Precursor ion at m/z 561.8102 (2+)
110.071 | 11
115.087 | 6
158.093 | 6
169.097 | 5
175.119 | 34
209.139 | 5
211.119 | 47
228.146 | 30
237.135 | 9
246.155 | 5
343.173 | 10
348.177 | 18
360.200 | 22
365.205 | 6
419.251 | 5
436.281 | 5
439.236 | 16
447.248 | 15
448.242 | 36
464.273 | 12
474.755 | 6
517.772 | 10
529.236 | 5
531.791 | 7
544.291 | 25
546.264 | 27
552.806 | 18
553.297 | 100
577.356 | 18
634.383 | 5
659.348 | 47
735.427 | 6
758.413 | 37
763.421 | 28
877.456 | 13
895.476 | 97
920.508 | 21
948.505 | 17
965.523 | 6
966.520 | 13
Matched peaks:
- 110.07: imm H
- 158.09: y1-NH3
- 175.12: y1
- 209.14: int(HV-CO)
- 211.12: b2-NH3
- 228.15: b2
- 237.14: int(HV)
- 246.16: y2
- 343.17: y3-NH3
- 348.18: b3-NH3
- 360.20: y3
- 365.21: b3
- 436.28: a4
- 439.24: b8++
- 447.25: b4-NH3
- 448.24: y8++
- 464.27: b4
- 474.76: b9++
- 517.77: y9-NH3++
- 529.24: y5-NH3
- 546.26: y5
- 552.81: p-H2O++
- 553.30: p-NH3++
- 577.36: b5
- 634.38: b6
- 659.35: y6
- 735.43: a7
- 758.41: y7
- 763.42: b7
- 877.46: b8
- 895.48: y8
- 920.51: a9
- 948.51: b9
Candidate: ARHVIGENAR (firm, 99%)
Modifications: none | Elemental formula: C46H79N19O14 | Cleavages seen: 8 of 9 | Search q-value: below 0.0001 | Protein match: Galactokinase (Amuc_0969, B2UQR6) | Location: 270-279 | Protein's organism: Akkermansia muciniphila | Observed mass: 1121.606 Da

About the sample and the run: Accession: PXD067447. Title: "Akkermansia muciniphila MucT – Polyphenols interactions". The sample was obtained from Akkermansia muciniphila ATCC BAA-835. Sample details: strain: MucT (ATCC BAA-835); material: cells; medium: basal medium; treatment: vehicle control; time: 12 h. For digestion, trypsin was used. Fragment spectra were generated by HCD and measured on Orbitrap Exploris 480.